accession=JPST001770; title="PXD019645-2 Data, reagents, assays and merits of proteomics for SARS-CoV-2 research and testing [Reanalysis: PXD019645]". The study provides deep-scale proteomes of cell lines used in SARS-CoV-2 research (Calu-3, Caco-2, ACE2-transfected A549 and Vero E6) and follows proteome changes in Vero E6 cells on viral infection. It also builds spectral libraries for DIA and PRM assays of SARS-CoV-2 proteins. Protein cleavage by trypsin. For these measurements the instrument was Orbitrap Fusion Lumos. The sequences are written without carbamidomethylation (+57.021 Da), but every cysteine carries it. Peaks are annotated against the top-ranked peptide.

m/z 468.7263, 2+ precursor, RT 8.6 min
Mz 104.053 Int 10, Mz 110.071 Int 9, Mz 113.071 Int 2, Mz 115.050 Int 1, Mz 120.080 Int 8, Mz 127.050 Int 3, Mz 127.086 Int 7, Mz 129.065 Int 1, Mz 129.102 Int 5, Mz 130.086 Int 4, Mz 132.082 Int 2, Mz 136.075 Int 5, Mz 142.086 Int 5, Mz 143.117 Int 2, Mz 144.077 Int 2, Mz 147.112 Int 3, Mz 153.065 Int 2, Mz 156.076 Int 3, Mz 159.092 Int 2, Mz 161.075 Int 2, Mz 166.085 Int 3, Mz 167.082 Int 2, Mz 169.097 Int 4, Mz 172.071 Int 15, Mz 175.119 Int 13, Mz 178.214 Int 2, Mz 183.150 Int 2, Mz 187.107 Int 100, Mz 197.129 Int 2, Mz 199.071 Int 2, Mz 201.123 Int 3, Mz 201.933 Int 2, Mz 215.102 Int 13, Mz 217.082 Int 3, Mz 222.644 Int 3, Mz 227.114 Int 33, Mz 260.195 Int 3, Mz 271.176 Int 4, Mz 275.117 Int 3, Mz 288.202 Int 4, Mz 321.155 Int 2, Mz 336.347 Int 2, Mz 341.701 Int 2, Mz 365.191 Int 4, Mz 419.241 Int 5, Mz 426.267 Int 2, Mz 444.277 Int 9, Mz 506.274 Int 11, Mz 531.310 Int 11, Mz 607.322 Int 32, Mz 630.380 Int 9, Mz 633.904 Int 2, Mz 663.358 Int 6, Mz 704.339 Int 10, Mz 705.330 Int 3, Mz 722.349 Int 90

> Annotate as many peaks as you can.
175.119 is y1, 288.202 is y2, 419.241 is y3, 506.274 is y4, 607.322 is y5, 722.349 is y6, 215.102 is b2, 271.176 is y2-NH3, 704.339 is y6-H2O, 187.107 is a2, 199.071 is internal DT-H2O, 217.082 is internal DT, 104.053 is imm. M

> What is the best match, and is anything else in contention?
DVDTSMLR
Confidence in the match: 0.99

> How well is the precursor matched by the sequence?
Calculated m/z 468.7264 implies an error of -0.2 ppm.